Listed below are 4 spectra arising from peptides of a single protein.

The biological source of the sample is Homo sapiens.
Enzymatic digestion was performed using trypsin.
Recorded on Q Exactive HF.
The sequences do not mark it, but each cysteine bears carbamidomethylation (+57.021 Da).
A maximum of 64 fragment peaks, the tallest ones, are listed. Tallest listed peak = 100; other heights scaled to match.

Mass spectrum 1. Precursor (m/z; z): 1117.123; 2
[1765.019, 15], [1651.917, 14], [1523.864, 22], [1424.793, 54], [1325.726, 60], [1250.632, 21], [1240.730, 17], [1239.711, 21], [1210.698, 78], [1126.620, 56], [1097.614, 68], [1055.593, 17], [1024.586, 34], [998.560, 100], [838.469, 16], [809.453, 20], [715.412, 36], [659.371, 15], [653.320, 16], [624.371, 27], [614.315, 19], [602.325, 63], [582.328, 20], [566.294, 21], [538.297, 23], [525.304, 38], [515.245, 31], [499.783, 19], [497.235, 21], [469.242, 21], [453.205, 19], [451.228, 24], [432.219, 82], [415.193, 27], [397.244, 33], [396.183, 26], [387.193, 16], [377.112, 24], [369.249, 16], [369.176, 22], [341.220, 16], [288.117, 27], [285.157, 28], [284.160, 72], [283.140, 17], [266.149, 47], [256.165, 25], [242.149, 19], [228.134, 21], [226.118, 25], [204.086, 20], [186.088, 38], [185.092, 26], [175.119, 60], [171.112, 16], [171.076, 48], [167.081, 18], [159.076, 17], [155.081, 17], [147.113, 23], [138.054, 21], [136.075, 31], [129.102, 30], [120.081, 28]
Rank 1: GQPSVLQVVN(+0.98)LPIVERPVCK
Estimated probability: 99%
Assigned peaks: 129.102: y_1-18, 147.113: y_1, 186.088: b_2, 266.149: int. PSV-18, 283.140: b_3, 284.160: int. PSV, 341.220: int. VLQ, 397.244: int. PSVL, 451.228: b_5-18, 469.242: b_5, 525.304: int. PSVLQ, 582.328: b_6, 624.371: int. PSVLQV, 659.371: y_5, 809.453: b_8, 1024.586: y_18^2, 1097.614: y_9, 1210.698: y_10, 1325.726: y_11, 1424.793: y_12, 1523.864: y_13, 1651.917: y_14, 1765.019: y_15

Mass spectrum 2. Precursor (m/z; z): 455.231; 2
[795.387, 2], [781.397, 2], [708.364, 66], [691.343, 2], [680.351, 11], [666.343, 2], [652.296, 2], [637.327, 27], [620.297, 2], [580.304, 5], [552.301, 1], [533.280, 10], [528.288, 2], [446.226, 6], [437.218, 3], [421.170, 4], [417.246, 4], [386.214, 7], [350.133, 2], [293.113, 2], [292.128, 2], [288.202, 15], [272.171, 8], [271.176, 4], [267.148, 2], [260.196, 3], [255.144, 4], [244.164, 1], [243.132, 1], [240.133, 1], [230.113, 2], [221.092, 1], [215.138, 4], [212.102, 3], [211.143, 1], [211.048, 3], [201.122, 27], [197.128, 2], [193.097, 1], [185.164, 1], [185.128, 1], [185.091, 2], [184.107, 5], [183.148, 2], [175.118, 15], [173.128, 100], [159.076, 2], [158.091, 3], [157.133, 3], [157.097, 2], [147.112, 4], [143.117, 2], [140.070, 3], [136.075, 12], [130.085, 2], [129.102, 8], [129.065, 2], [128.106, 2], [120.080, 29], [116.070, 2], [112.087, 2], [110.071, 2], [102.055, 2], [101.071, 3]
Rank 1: QTFFNPR
Estimated probability: 99%
Assigned peaks: 101.071: a_1, 112.087: Imm-R-17, 120.080: Imm-F, 158.091: y_1-17, 175.118: y_1, 212.102: b_2-18, 230.113: b_2, 255.144: y_2-17, 267.148: y_4^2, 272.171: y_2, 386.214: y_3, 446.226: parent-18^2, 533.280: y_4, 680.351: y_5, 781.397: y_6

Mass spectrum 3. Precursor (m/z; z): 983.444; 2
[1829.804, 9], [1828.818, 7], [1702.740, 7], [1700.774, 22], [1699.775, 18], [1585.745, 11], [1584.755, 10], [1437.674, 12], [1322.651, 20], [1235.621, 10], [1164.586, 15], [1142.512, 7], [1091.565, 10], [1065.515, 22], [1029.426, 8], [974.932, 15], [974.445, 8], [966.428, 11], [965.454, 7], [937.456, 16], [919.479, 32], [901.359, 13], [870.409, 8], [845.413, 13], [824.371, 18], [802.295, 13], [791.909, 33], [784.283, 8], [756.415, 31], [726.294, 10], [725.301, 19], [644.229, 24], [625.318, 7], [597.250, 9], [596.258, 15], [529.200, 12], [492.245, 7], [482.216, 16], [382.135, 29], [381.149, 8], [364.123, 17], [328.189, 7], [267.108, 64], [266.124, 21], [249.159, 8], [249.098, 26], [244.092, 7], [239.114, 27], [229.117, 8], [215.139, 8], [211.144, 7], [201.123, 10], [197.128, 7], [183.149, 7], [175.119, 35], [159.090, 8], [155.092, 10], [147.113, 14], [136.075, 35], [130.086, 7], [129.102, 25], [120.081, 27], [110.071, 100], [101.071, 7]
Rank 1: HQ(+0.98)DFN(+0.98)SAVQLVENFCR
Estimated probability: 98%
Assigned peaks: 101.071: Imm-Q, 110.071: Imm-H, 120.081: Imm-F, 175.119: y_1, 201.123: int. VE-28, 229.117: int. VE, 239.114: a_2, 244.092: int. EN, 249.098: b_2-18, 267.108: b_2, 364.123: b_3-18, 382.135: b_3, 482.216: y_3, 529.200: b_4, 596.258: y_4, 644.229: b_5, 725.301: y_5, 784.283: b_7-18, 802.295: b_7, 824.371: y_6, 901.359: b_8, 937.456: y_7, 974.445: parent-18^2, 974.932: parent-17^2, 1029.426: b_9, 1065.515: y_8, 1142.512: b_10, 1164.586: y_9, 1235.621: y_10, 1322.651: y_11, 1437.674: y_12, 1584.755: y_13, 1585.745: y_13 M+1, 1699.775: y_14, 1700.774: y_14 M+1, 1828.818: y_15

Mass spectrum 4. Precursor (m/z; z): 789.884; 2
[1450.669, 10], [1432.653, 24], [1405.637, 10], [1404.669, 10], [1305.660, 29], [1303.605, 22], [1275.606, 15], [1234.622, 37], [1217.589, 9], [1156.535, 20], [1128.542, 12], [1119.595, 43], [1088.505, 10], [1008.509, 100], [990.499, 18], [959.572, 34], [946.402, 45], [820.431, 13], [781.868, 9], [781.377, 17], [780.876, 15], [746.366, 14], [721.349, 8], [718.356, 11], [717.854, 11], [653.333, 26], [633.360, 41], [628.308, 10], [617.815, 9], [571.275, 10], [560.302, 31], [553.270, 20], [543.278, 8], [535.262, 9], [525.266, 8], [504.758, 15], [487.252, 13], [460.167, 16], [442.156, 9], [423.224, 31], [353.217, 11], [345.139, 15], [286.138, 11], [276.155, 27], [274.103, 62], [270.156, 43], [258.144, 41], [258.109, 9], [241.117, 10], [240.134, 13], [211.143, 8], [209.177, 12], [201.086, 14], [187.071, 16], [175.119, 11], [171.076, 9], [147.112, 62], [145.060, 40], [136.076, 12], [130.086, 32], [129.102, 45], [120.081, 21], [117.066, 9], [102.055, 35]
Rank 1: SGEADCGLRPLFEK
Estimated probability: 99%
Assigned peaks: 102.055: Imm-E, 117.066: a_2, 120.081: Imm-F, 129.102: y_1-18, 130.086: y_1-17, 145.060: b_2, 147.112: y_1, 187.071: int. GE, 201.086: int. EA, 211.143: int. PL, 258.109: int. GEA, 258.144: y_2-18, 274.103: b_3, 276.155: y_2, 345.139: b_4, 423.224: y_3, 442.156: b_5-18, 460.167: b_5, 487.252: int. PLFE, 560.302: y_9^2, 617.815: y_10^2, 633.360: y_5, 653.333: y_11^2, 717.854: y_12^2, 718.356: y_12^2 M+1, 746.366: y_13^2, 780.876: parent-18^2, 781.377: parent-18^2 M+1, 946.402: b_9, 959.572: y_8, 1119.595: y_9, 1128.542: a_11, 1156.535: b_11, 1217.589: y_10-17, 1234.622: y_10, 1275.606: a_12, 1303.605: b_12, 1305.660: y_11, 1432.653: b_13

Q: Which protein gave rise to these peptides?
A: Prothrombin (F2, P00734).

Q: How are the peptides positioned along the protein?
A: HQDFNSAVQLVENFCR (248-263), QTFFNPR (321-327), SGEADCGLRPLFEK (331-344), GQPSVLQVVNLPIVERPVCK (518-537).

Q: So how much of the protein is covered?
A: Together they cover 57 out of 622 residues (9%).